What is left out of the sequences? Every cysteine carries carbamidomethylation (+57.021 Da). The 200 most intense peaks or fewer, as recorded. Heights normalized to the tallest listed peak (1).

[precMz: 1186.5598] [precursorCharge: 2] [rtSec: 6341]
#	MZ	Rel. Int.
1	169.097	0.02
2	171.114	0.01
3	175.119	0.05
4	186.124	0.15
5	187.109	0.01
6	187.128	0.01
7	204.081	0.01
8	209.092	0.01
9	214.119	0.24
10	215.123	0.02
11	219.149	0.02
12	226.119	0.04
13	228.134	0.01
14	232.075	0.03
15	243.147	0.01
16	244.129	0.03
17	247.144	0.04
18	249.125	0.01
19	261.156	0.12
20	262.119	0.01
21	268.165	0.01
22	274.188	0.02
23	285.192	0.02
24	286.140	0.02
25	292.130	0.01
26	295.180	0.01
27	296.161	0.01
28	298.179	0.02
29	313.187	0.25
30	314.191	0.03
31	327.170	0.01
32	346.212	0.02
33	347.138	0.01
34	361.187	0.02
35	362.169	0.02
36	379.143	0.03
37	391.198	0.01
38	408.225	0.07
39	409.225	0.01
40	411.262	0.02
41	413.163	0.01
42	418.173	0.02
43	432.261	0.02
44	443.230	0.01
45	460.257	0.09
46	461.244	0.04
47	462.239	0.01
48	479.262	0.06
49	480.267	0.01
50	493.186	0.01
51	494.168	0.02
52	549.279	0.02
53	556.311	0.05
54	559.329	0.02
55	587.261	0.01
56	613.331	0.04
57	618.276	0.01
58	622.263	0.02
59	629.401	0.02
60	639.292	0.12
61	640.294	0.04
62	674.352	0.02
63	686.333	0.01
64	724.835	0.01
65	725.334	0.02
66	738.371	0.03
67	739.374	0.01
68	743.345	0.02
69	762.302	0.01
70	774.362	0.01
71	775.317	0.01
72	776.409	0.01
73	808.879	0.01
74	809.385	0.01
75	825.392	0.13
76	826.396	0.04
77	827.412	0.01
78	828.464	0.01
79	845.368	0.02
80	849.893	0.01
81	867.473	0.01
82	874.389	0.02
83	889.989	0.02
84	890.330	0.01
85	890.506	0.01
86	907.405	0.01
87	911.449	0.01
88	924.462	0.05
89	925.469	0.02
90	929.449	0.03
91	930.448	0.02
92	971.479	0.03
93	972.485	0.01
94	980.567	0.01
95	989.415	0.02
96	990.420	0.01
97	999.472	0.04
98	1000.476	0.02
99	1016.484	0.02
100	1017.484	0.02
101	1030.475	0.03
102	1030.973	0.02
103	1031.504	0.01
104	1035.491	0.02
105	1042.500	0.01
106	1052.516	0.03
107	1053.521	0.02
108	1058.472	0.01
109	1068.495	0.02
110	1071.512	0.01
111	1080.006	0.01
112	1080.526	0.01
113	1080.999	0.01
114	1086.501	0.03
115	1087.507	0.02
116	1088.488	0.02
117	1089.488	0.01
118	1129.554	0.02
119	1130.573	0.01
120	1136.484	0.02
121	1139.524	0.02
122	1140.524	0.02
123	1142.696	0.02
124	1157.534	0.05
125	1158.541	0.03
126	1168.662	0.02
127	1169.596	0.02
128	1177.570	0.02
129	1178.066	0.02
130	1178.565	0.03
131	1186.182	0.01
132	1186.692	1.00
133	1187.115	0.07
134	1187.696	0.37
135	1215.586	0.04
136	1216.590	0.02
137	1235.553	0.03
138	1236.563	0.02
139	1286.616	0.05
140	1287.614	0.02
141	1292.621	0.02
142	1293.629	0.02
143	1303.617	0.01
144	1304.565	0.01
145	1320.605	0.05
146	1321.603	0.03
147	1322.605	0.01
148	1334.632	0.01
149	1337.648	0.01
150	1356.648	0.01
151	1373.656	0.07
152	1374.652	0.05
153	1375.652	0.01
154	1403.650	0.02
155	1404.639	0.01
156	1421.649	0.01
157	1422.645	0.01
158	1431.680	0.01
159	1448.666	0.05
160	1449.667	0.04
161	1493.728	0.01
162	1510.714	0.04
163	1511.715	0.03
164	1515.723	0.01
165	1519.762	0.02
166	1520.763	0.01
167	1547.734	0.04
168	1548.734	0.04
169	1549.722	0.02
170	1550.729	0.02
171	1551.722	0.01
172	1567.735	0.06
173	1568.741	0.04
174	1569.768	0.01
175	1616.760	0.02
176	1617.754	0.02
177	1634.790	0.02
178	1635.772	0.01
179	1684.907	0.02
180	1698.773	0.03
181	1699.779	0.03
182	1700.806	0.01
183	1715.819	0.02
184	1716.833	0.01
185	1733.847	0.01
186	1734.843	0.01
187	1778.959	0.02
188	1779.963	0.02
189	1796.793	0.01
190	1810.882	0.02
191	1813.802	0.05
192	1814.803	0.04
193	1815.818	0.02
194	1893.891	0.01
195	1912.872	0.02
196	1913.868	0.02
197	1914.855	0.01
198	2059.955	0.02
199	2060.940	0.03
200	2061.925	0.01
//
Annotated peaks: 169.097: internal-VS-H2O | 186.124: a2 | 187.109: internal-VS | 187.128: a2 13C | 204.081: internal-CA-CO | 214.119: b2 | 215.123: b2 13C | 219.149: internal-VF-CO | 228.134: internal-QV | 232.075: internal-CA | 243.147: y2-H2O | 244.129: y2-NH3 | 247.144: internal-VF | 261.156: y2 | 262.119: internal-FN | 285.192: a3 | 292.130: internal-YQ | 295.180: b3-H2O | 296.161: b3-NH3 | 313.187: b3 | 314.191: b3 13C | 346.212: internal-VVF | 347.138: internal-SVC | 362.169: internal-FVD | 379.143: internal-CAF | 391.198: y3-NH3 | 408.225: y3 | 409.225: y3 13C | 413.163: internal-MGHS | 418.173: internal-SVCA | 432.261: a4 | 443.230: b4-NH3 | 460.257: b4 | 462.239: y4-NH3 | 479.262: y4 | 480.267: y4 13C | 493.186: internal-CAFN | 559.329: b5 | 622.263: y5-NH3 | 639.292: y5 | 640.294: y5 13C | 674.352: b6 | 724.835: b13 2+ | 725.334: b13 2+ 13C | 808.879: b15-H2O 2+ | 809.385: b15-H2O 2+ 13C | 825.392: y7 | 826.396: y7 13C | 849.893: y15 2+ | 907.405: y16 2+ | 924.462: y8 | 925.469: y8 13C | 971.479: a9 | 972.485: a9 13C | 999.472: b9 | 1000.476: b9 13C | 1030.475: y18 2+ | 1030.973: y18 2+ 13C | 1035.491: y9-NH3 | 1052.516: y9 | 1053.521: y9 13C | 1068.495: b10-H2O | 1080.006: y19 2+ | 1086.501: b10 | 1087.507: b10 13C | 1129.554: a11 | 1139.524: b11-H2O | 1140.524: b11-H2O 13C | 1157.534: b11 | 1158.541: b11 13C | 1215.586: y10 | 1216.590: y10 13C | 1286.616: y11 | 1287.614: y11 13C | 1320.605: b12 | 1321.603: b12 13C | 1322.605: b12 13C2 | 1373.656: y12 | 1374.652: y12 13C | 1375.652: y12 13C2 | 1448.666: b13 | 1449.667: b13 13C | 1510.714: y13 | 1511.715: y13 13C | 1547.734: b14 | 1548.734: b14 13C | 1567.735: y14 | 1568.741: y14 13C | 1616.760: b15-H2O | 1617.754: b15-H2O 13C | 1698.773: y15 | 1699.779: y15 13C | 1715.819: b16-H2O | 1716.833: b16-H2O 13C | 1733.847: b16 | 1734.843: b16 13C | 1813.802: y16 | 1814.803: y16 13C | 1815.818: y16 13C2 | 1912.872: y17 | 1913.868: y17 13C | 1914.855: y17 13C2 | 2059.955: y18
First choice: NVVFVDMGHSAYQVSVCAFNK (prob. 0.99)
Modified residues: only the fixed ones
Elemental formula: C105H158N28O31S2
Precursor mass error: -1.6 ppm
Intensity explained: 54%
Cleavages seen: 17 of 20
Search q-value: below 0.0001
Taxon: Mus musculus
Neutral mass: 2371.105 Da
Stretches of unproven order: N1-V2, S15-V16, N20-K21

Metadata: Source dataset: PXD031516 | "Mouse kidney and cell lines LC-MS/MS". The sample material stems from Mus musculus. Cleavage enzyme: trypsin. Ions fragmented via HCD.